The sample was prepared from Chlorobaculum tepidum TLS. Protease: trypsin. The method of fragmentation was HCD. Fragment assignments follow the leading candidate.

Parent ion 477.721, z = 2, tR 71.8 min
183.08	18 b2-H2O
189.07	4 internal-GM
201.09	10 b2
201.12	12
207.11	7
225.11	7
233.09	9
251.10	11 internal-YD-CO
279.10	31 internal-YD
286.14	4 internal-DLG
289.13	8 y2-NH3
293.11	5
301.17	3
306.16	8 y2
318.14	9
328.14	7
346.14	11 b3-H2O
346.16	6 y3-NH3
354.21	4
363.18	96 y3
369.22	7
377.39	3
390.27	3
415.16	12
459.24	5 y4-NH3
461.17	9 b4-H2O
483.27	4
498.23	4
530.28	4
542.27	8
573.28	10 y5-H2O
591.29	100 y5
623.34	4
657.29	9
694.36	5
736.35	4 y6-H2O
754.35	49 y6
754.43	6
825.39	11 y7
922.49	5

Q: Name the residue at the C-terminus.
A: The residue is arginine (R).

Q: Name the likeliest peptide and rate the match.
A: EAYDLGMR 99%

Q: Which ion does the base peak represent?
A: For m/z 591.29, the assignment is y5: the last 5 residues (DLGMR), charge 1+.

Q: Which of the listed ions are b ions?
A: b2.